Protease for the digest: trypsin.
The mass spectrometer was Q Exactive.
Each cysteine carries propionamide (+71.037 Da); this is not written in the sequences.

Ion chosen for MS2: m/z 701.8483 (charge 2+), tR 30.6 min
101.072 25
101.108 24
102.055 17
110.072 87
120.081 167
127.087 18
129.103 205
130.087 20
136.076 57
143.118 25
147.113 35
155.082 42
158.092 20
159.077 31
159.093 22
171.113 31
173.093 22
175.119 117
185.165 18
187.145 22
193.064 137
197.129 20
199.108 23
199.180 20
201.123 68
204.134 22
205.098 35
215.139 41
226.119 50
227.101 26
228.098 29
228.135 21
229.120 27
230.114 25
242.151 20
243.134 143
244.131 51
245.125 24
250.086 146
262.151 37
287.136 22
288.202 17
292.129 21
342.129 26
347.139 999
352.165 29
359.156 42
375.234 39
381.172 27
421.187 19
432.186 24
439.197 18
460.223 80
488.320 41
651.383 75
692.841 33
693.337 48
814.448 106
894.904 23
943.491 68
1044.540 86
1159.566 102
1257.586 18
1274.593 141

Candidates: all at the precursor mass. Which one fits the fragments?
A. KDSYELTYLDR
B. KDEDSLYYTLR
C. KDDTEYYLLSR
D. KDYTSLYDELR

C, peptide KDDTEYYLLSR. Number of matched b and y ions: 4 for A, 5 for B, 12 for C and 5 for D.

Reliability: 0.99
Fragment annotation: 175.119 [y1+], 262.151 [y2+], 375.234 [y3+], 488.320 [y4+], 651.383 [y5+], 814.448 [y6+], 943.491 [y7+], 1044.540 [y8+], 1159.566 [y9+], 1274.593 [y10+], 244.131 [b2+], 359.156 [b3+], 158.092 [y1-NH3+], 245.125 [y2-NH3+], 226.119 [b2-H2O+], 227.101 [b2-NH3+], 342.129 [b3-NH3+], 101.108 [a1+], 692.841 [p-H2O++], 693.337 [p-NH3++], 102.055 [immonium E], 136.076 [immonium Y]